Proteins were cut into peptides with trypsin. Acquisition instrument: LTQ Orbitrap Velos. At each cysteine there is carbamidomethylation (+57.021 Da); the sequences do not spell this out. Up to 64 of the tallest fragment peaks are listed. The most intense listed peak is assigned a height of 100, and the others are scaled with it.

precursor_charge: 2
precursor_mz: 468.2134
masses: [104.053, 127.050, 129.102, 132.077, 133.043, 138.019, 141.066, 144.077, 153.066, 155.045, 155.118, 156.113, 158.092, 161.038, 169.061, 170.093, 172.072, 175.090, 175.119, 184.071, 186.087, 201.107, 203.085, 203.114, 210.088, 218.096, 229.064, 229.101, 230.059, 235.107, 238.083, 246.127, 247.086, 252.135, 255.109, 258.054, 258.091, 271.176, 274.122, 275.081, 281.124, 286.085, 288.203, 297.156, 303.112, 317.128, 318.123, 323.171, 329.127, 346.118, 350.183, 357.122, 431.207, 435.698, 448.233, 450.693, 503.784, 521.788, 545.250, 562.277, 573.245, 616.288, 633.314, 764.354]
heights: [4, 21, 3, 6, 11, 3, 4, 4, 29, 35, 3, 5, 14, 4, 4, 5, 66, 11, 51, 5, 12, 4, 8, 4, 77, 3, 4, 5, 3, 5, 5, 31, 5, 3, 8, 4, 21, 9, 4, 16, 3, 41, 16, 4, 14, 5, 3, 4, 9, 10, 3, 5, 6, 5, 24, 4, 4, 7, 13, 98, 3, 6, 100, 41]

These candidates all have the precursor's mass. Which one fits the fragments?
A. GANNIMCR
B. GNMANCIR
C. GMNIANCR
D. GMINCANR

B

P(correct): 99%
Peak annotations:
175.119,y1
288.203,y2
448.233,y3
562.277,y4
633.314,y5
764.354,y6
172.072,b2
303.112,b3
158.092,y1-17
271.176,y2-17
431.207,y3-17
545.250,y4-17
616.288,y5-17
155.045,b2-17
286.085,b3-17
357.122,b4-17
144.077,a2
175.090,MA-28 internal
186.087,AN internal
203.085,MA internal
246.127,CI-28 internal
247.086,NC-28 internal
274.122,CI internal
275.081,NC internal
317.128,NMA internal
346.118,ANC internal
104.053,immonium M
133.043,immonium C(cam)